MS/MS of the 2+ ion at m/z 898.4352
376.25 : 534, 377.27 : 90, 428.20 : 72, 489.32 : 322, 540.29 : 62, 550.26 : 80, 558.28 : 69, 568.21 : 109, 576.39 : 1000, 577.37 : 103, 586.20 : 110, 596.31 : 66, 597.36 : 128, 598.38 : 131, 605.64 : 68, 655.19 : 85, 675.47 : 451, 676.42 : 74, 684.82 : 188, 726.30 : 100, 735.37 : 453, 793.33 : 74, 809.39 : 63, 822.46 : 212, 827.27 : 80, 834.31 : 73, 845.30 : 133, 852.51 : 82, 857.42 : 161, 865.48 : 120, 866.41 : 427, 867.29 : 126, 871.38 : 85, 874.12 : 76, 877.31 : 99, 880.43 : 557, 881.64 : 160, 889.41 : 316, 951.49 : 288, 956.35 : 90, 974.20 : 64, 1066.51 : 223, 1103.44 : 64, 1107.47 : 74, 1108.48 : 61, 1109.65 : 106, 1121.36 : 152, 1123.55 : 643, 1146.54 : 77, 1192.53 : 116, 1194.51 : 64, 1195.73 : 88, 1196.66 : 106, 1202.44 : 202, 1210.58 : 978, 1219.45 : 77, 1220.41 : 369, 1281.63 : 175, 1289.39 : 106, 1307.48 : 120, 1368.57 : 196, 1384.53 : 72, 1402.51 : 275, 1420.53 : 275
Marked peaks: y1 +K(tmt) (376.25), y2 +L (489.32), y3 +S (576.39), y4 +V (675.47), y5 +M(ox) (822.46), y6 +E (951.49), y7 +D (1066.51), y8 +G (1123.55), y9 +S (1210.58), y9(2+) (605.64), y10 +A (1281.63), y11 +S (1368.57), y11(2+) (684.82), y12(2+) +T (735.37), b3 +YYT (428.20), b5 +SA (586.20), b8 +SGD (845.30), b9 +E (974.20), b10 +M(ox) (1121.36), b11 +V (1220.41), b12 +S (1307.48), b13 +L (1420.53), y9-18 (1192.53), y12-18(2+) (726.30), b5-18 (568.21), b6-18 (655.19), b8-18 (827.27), b9-18 (956.35), b10-18 (1103.44), b11-18 (1202.44), b12-18 (1289.39), b13-18 (1402.51), parent-18(2+) (889.41), y1 isotope (377.27), y3 isotope (577.37), y4 isotope (676.42)
First choice: YYTSASGDEM(ox)VSLK(tmt)
Reliability: 0.99
Could also be: -
PTMs: oxidation on M10 and a TMT 6/10/11-plex tag on K14
Elemental formula: C75[13C]4H123N16[15N]O28S
Calculated mass: 1794.8549 Da
Error: +0.5 ppm
Intensity explained: 72%
Bond coverage: 12 of 13
Protein: Heat shock protein HSP 90-alpha (HSP90AA1, P07900)
Species: Homo sapiens
Observed mass: 1794.856 Da
Order not fixed by the main ion series: none

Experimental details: Origin (species): Homo sapiens. Sample conditions: run type: fraction series; strain: Jurkat; material: cells; health: T-cell acute lymphoblastic leukemia cell line; time: 4 hours; tmt channels: vehicle (DMSO) x3, ALV1 1 µM, ALV2 1 µM; fraction: 5. The protease here was trypsin. Acquisition details: instrument Orbitrap Fusion Lumos, fragmentation CID. The fragment scans are low resolution (about ±0.5 m/z).